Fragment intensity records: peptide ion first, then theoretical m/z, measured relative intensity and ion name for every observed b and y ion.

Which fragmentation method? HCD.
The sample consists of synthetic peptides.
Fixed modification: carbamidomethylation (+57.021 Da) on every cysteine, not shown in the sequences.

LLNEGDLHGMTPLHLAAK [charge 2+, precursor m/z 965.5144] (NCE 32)
- 147.113; 35 y1
- 227.175; 17 b2
- 289.187; 54 y3
- 341.218; 18 b3
- 402.271; 32 y4
- 539.330; 24 y5
- 642.309; 24 b6
- 749.467; 39 y7
- 764.882; 87 b14++
- 821.424; 56 b15++
- 850.515; 17 y8
- 852.430; 40 y16++
- 856.943; 38 b16++
- 892.452; 74 b8
- 892.462; 74 b17++
- 1038.576; 100 y10
- 1175.635; 50 y11
- 1391.699; 66 b13
- 1460.768; 29 y14
- 1528.758; 24 b14

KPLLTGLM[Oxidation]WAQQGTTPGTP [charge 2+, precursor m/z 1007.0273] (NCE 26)
- 116.071; 4 y1
- 217.118; 9 y2
- 226.155; 3 b2
- 274.140; 2 y3
- 339.239; 3 b3
- 371.193; 100 y4
- 452.323; 6 b4
- 472.240; 14 y5
- 553.371; 4 b5
- 564.318; 1 b10++
- 573.288; 1 y6
- 610.392; 1 b6
- 628.347; 1 b11++
- 630.309; 1 y7
- 692.376; 4 b12++
- 720.887; 5 b13++
- 723.476; 5 b7
- 758.368; 4 y8
- 771.411; 5 b14++
- 821.935; 13 b15++
- 870.512; 6 b8
- 898.972; 7 b17++
- 949.496; 22 b18++
- 1056.591; 6 b9
- 1127.628; 10 b10
- 1255.687; 10 b11
- 1383.745; 6 b12
- 1440.767; 2 b13
- 1541.814; 3 b14
- 1642.862; 4 b15

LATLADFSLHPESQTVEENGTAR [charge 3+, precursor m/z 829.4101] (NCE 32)
- 175.119; 4 y1
- 185.128; 31 b2
- 246.156; 2 y2
- 286.176; 28 b3
- 399.260; 2 b4
- 404.225; 2 y4
- 518.268; 11 y5
- 647.311; 12 y6
- 709.331; 12 y13++
- 776.353; 22 y7
- 777.861; 14 y14++
- 834.403; 3 y15++
- 875.422; 10 y8
- 877.919; 6 y16++
- 951.453; 14 y17++
- 976.469; 12 y9
- 1008.966; 17 y18++
- 1044.485; 33 y19++
- 1101.027; 10 y20++
- 1104.528; 4 y10
- 1151.551; 12 y21++
- 1156.556; 2 b22++
- 1187.069; 4 y22++
- 1191.560; 12 y11
- 1320.603; 5 y12
- 1417.655; 100 y13
- 1554.714; 8 y14
- 1667.798; 2 y15
- 1754.830; 2 y16

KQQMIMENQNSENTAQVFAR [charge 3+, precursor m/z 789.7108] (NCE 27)
- 175.119; 26 y1
- 246.156; 29 y2
- 393.224; 86 y3
- 492.293; 55 y4
- 516.260; 26 b4
- 566.268; 24 b9++
- 620.352; 59 y5
- 629.344; 90 b5
- 760.384; 63 b6
- 792.436; 66 y7
- 906.479; 100 y8
- 1003.470; 29 b8
- 1122.554; 57 y10
- 1131.529; 23 b9
- 1236.597; 45 y11

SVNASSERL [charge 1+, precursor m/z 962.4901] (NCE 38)
- 187.108; 31 b2
- 288.203; 35 y2
- 301.151; 100 b3
- 372.188; 40 b4
- 831.396; 28 b8